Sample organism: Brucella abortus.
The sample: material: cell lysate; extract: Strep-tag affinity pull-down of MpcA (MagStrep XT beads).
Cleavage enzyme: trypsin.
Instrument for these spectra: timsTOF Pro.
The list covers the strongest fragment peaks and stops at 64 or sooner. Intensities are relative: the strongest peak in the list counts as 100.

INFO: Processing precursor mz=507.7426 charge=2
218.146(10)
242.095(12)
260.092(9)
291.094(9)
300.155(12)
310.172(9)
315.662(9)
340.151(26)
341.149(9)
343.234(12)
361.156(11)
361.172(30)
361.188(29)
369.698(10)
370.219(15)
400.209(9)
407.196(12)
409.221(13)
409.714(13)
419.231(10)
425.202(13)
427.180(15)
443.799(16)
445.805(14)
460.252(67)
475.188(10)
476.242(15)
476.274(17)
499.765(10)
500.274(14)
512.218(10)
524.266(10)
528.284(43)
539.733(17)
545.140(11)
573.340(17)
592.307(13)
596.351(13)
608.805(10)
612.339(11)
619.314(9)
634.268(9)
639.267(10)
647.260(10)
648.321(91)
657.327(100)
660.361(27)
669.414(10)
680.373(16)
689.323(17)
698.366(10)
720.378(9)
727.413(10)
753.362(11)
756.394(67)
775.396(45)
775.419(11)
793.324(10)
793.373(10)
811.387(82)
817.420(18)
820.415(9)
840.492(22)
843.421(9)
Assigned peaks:
mz,ion
310.172,y2 +YK
528.284,y4 +AF
657.327,y5 +E
756.394,y6 +V
369.698,y6-H2O(2+)
340.151,b3-H2O
300.155,int(VEA)
Assignment: EEVEAFYK, probability 99%
Molecular formula: C47H67N9O16 | Calculated monoisotopic mass: 1013.4706 Da | Precursor error: +0.1 ppm | Share of listed intensity explained: 22% | Bond coverage: 4 of 7 | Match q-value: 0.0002 | Order not shown by the fragments: A5-F6, Y7-K8